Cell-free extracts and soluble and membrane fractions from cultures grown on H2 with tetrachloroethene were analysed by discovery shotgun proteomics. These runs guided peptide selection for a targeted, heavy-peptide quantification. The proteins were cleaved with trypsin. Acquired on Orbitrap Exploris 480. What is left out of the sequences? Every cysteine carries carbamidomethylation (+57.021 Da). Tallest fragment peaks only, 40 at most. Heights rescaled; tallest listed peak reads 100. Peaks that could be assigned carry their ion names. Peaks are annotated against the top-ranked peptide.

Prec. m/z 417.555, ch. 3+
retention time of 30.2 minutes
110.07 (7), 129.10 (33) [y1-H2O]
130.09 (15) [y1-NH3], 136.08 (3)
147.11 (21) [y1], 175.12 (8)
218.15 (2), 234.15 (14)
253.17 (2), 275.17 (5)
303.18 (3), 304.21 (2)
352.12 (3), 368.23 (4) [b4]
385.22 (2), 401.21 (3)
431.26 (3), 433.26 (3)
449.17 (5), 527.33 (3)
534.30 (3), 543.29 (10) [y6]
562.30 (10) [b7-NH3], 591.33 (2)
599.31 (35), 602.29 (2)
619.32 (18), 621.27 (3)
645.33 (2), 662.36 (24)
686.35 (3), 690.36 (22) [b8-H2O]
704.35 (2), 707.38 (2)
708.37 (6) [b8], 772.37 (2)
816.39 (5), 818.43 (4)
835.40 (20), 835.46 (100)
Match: KAPAPGGEPNAGGK
Chance of being right: 60%
Observed mass: 1249.643 Da